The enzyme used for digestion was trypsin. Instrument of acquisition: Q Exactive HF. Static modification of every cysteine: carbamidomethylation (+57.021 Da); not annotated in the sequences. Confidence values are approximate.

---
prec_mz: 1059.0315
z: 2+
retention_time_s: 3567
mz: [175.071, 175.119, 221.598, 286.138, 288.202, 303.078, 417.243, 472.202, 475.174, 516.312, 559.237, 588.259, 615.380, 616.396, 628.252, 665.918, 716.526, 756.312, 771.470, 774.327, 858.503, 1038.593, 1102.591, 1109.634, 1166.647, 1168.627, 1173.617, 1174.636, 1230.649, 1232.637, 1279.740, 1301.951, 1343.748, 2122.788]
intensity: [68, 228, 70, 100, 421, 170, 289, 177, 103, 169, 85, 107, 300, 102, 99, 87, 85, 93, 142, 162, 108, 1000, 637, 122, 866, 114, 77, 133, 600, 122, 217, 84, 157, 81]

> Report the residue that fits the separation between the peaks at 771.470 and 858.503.
The difference is 87.033, which corresponds to serine (S), residue mass 87.032.

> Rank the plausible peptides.
ADIGDSSQIGAPM(+15.99)SGVVVEIR
Chance of being right: 99%

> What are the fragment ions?
175.071 (SS internal) | 175.119 (y1) | 286.138 (DIG internal) | 288.202 (y2) | 417.243 (y3) | 472.202 (b5) | 516.312 (y4) | 559.237 (b6) | 615.380 (y5) | 628.252 (b7-H2O) | 756.312 (b8-H2O) | 771.470 (y7) | 774.327 (b8) | 858.503 (y8) | 1038.593 (y10-CH4SO) | 1102.591 (y10) | 1109.634 (y11-CH4SO) | 1166.647 (y12-CH4SO) | 1173.617 (y11) | 1230.649 (y12) | 1279.740 (y13-CH4SO)